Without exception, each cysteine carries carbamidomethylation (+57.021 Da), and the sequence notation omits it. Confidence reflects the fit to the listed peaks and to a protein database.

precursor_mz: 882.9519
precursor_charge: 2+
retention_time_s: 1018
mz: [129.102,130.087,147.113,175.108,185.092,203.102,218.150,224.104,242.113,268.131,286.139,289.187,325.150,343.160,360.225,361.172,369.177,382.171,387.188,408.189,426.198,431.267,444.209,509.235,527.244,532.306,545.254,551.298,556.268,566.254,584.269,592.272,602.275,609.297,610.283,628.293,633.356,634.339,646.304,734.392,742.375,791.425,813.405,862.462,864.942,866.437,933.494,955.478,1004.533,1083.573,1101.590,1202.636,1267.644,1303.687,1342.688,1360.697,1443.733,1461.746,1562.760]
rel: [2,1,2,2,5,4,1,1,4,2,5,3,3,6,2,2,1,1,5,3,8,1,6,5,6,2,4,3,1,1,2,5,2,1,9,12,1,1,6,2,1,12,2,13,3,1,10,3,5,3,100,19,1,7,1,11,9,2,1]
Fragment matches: 147.113: y(1); 218.150: y(2); 289.187: y(3); 360.225: y(4); 532.306: y(6); 633.356: y(7); 791.425: y(9); 862.462: y(10); 933.494: y(11); 1004.533: y(12); 1101.590: y(13); 551.298: y(13)^2+; 1202.636: y(14); 1303.687: y(15); 1360.697: y(16); 1461.746: y(17); 203.102: b(2); 129.102: y(1)-H2O; 130.087: y(1)-NH3; 1083.573: y(13)-H2O; 1342.688: y(16)-H2O; 1443.733: y(17)-H2O; 185.092: b(2)-H2O; 286.139: b(3)-H2O; 387.188: b(4)-H2O; 444.209: b(5)-H2O; 545.254: b(6)-H2O; 646.304: b(7)-H2O; 175.108: a(2); 361.172: int TTTG
Match: TTTTGTTPAAAGTTTAAAAK
Est. probability: 99%
Mods: none; Monoisotopic mass: 1763.8901 Da; Precursor error: -0.5 ppm; Explained intensity: 73%; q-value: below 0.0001; Protein match: Uncharacterized protein (SMACR_06403, A0A8S8ZGA1); Residues: 354-373

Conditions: The sample analysed here came from Sordaria macrospora. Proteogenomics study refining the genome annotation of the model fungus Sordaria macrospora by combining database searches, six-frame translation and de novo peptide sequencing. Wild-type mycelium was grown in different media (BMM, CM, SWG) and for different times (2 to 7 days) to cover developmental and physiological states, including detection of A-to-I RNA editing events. Sample conditions: strain: R19027 (wild type); genotype: wild type; genome: PRJNA391581; material: mycelium; time: 7 days; medium: BMM liquid medium; method: trypsin digestion, pH 8. Proteolysis: trypsin.